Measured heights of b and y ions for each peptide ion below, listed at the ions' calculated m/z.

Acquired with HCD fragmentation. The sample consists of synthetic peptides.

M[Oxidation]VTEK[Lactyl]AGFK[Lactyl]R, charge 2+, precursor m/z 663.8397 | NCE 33
175.119	95	y1
247.111	29	b2
348.159	12	b3
375.235	7	y2
579.325	33	y4
650.362	57	y5
748.355	7	b6
850.478	44	y6
952.444	10	b8
979.521	28	y7
1080.568	100	y8

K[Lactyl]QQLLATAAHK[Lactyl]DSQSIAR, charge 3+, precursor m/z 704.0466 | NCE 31
175.119	100	y1
229.124	12	b3(2+)
246.156	4	y2
329.182	29	b2
428.250	5	b7(2+)
446.272	6	y4
457.241	15	b3
557.286	24	y9(2+)
574.331	2	y5
628.323	9	y11(2+)
661.363	5	y6
678.847	15	y12(2+)
683.409	2	b5
714.365	19	y13(2+)
725.388	3	b12(2+)
770.908	5	y14(2+)
776.390	17	y7
827.450	6	y15(2+)
876.450	1	b15(2+)
891.479	10	y16(2+)
955.508	1	y17(2+)
976.506	9	y8
1113.565	5	y9
1134.627	2	b10
1255.639	1	y11
1356.687	1	y12
1427.724	5	y13

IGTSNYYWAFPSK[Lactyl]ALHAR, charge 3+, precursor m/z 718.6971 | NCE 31
171.113	37	b2
175.119	53	y1
192.111	12	y3(2+)
246.156	10	y2
272.160	17	b3
383.215	36	y3
476.272	85	y8(2+)
496.299	6	y4
549.806	6	y9(2+)
567.336	32	y5
585.325	1	y10(2+)
636.299	5	b6
678.365	20	y11(2+)
759.896	3	y12(2+)
767.452	2	y6
799.362	1	b7
854.484	24	y7
951.537	100	y8
1098.605	14	y9
1169.643	15	y10
1355.722	7	y11
1518.785	2	y12

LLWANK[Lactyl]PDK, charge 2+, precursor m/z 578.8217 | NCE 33
147.113	11	y1
227.175	19	b2
262.140	5	y2
359.193	46	y3
413.255	2	b3
465.738	7	y7(2+)
484.292	2	b4
559.309	14	y4
673.352	28	y5
744.389	62	y6
930.468	100	y7
1043.552	11	y8

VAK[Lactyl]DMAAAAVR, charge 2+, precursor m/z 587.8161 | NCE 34
171.113	13	b2
175.119	30	y1
274.187	4	y2
345.224	5	y3
371.229	14	b3
416.262	12	y4
451.226	4	b9(2+)
486.256	6	b4
487.299	22	y5
502.763	11	y9(2+)
558.336	37	y6
688.333	7	b6
689.376	54	y7
804.403	100	y8
1004.519	37	y9
1075.556	15	y10

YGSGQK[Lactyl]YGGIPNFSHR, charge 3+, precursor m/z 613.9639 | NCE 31
175.119	30	y1
221.092	11	b2
273.643	1	y4(2+)
308.124	5	b3
347.164	7	b6(2+)
365.146	1	b4
379.191	70	y6(2+)
399.210	12	y3
428.695	2	b7(2+)
457.206	2	b8(2+)
485.717	5	b9(2+)
493.204	3	b5
546.278	18	y4
574.286	1	y10(2+)
660.321	16	y5
693.320	11	b6
757.374	100	y6
856.384	2	b7
870.458	3	y7
913.405	1	b8
927.480	5	y8
970.427	7	b9
984.501	8	y9
1083.510	1	b10
1147.564	1	y10
1347.680	1	y11